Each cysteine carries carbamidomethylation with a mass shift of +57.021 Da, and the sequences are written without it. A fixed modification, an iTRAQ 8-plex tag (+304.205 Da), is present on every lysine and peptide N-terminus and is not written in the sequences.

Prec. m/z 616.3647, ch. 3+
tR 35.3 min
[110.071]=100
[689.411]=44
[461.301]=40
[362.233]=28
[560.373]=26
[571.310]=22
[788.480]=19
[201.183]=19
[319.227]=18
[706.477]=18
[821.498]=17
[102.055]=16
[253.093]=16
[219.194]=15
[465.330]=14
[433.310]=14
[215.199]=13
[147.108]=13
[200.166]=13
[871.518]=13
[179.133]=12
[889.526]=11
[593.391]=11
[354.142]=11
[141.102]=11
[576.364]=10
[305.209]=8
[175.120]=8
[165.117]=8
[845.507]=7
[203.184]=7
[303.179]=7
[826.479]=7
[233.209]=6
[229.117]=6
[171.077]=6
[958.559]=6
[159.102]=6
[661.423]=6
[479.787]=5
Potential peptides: no confident match

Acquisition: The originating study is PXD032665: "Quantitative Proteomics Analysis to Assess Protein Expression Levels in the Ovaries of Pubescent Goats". Species sampled: Capra hircus. Sample details: strain: Anhui white goat; material: ovary; itraq mix: prepubertal and pubertal ovaries. enzyme=trypsin. Recorded on Q Exactive HF.